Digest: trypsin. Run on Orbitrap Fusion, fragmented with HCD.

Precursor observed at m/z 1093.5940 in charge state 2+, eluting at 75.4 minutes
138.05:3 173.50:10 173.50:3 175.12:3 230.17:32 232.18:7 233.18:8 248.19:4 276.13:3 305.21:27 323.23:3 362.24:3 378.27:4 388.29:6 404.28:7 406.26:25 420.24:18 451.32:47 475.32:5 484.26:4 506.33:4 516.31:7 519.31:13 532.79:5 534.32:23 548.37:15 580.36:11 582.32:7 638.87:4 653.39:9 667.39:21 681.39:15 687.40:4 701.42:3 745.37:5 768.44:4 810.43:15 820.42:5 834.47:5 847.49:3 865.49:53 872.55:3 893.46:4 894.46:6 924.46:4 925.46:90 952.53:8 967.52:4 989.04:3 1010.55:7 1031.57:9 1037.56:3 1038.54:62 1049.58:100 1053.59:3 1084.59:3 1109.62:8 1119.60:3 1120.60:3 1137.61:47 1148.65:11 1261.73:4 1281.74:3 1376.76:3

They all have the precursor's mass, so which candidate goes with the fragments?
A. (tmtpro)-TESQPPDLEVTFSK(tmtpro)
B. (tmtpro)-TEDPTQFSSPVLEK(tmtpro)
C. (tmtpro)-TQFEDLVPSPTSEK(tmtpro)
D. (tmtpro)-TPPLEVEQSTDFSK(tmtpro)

It is C, (tmtpro)-TQFEDLVPSPTSEK(tmtpro). How many b and y ions does each candidate match? 2 for A, 3 for B, 17 for C and 2 for D.

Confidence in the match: confident
Interpreted peaks:
| m/z | ion |
|---|---|
| 1049.58 | y7 |
| 925.46 | b5 |
| 1038.54 | b6 |
| 865.49 | y5 |
| 1137.61 | b7 |
| 451.32 | y1 |
| 305.21 | tag ion |
| 406.26 | b1 |
| 534.32 | b2 |
| 667.39 | y3 |
| 681.39 | b3 |
| 810.43 | b4 |
| 580.36 | y2 |
| 1148.65 | y8 |
| 653.39 | a3 |
| 1031.57 | y7-H2O |
| 952.53 | y6 |
| 1109.62 | a7 |
| 1010.55 | a6 |
| 516.31 | b2-H2O |
| 1261.73 | y9 |
| 768.44 | y4 |
| 378.27 | a1 |
| 506.33 | a2 |
| 1376.76 | y10 |
| 847.49 | y5-H2O |
| 1119.60 | b7-H2O |
| 1084.59 | p-H2O++ |
| 276.13 | internal-QF |